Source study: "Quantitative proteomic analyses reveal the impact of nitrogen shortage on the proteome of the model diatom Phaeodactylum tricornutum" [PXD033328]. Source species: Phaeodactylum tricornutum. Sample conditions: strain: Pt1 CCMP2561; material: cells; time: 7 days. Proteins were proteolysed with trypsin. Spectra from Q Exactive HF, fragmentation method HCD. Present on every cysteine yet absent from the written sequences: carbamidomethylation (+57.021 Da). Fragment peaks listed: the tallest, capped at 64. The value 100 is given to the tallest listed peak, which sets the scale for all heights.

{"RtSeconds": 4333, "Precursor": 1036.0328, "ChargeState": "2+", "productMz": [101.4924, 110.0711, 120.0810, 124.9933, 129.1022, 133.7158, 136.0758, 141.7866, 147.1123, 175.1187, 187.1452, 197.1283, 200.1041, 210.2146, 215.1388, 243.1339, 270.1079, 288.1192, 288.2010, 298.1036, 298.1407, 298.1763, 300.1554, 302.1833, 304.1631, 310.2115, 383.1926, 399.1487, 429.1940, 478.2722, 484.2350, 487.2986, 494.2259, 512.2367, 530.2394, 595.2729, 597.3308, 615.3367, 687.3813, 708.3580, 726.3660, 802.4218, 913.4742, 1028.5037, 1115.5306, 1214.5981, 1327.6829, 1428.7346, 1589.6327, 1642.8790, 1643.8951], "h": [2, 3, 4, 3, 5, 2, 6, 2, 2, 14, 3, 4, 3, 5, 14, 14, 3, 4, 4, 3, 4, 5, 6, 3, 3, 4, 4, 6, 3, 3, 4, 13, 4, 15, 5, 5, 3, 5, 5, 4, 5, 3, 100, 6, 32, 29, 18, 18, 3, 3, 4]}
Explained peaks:
m/z 175.12: y1
m/z 200.10: int(AQ)
m/z 215.14: a2
m/z 243.13: b2
m/z 270.11: int(GET-H2O)
m/z 288.12: int(GET)
m/z 288.20: y2
m/z 298.14: int(PEA)
m/z 300.16: b3
m/z 429.19: b4
m/z 487.30: y4
m/z 512.24: b5-H2O
m/z 530.24: b5
m/z 687.38: y6
m/z 726.37: b7-H2O
m/z 913.47: y8
m/z 1028.50: y9
m/z 1115.53: y10
m/z 1214.60: y11
m/z 1327.68: y12
m/z 1428.73: y13
m/z 1642.88: y15
m/z 1643.90: y15 isotope
Leading candidate: IEGETLTLVSDPEAEAQIR
Match probability: 99%
Elemental formula: C88H147N23O34 | Calculated mass: 2070.0481 Da | Mass error: +1.4 ppm | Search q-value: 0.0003 | From protein: Prolyl endopeptidase (PTTT1_LOCUS8870, A0A8J9S1I5) | Protein's organism: Phaeodactylum tricornutum | Neutral mass: 2070.051 Da